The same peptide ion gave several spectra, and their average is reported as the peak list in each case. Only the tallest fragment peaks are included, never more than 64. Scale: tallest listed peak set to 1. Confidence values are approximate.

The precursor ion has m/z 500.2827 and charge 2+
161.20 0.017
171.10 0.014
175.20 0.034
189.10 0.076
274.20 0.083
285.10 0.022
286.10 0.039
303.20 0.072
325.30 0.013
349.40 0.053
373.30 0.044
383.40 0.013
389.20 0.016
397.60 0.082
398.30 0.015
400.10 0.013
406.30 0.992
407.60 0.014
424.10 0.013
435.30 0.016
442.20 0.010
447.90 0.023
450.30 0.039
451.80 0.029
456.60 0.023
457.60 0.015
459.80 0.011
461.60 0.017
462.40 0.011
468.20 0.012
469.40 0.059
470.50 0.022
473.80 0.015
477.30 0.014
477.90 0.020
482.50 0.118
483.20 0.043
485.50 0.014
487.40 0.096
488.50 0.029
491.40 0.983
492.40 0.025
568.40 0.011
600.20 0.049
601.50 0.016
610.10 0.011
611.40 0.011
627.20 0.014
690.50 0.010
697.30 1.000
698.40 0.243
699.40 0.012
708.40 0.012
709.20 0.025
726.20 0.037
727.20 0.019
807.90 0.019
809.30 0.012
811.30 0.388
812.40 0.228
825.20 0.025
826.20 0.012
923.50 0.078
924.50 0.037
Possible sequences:
1) STNPINVVR [confident, 99%]
Formula: C42H74N14O14; Calculated mass: 998.5509 Da; Bonds covered: 7 of 8; Source protein: Small ribosomal subunit protein uS5 (rpsE, P0A7W1); Protein positions: 130-138; Order not fixed by the main ion series: S1-T2
What each peak is: 175.20 (y1), 189.10 (b2), 274.20 (y2), 285.10 (b3-H2O), 286.10 (b3-NH3), 303.20 (b3), 349.40 (y6^2+), 373.30 (y3), 406.30 (y7^2+), 487.40 (y4), 488.50 (y4 iso1), 491.40 (parent-H2O^2+), 600.20 (y5), 697.30 (y6), 698.40 (y6 iso1), 726.20 (b7), 727.20 (b7 iso1), 811.30 (y7), 812.40 (y7 iso1)

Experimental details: The sample analysed here came from Escherichia coli. Fragmentation method: CID. Fragments were measured at unit resolution, so match them within 0.5 m/z.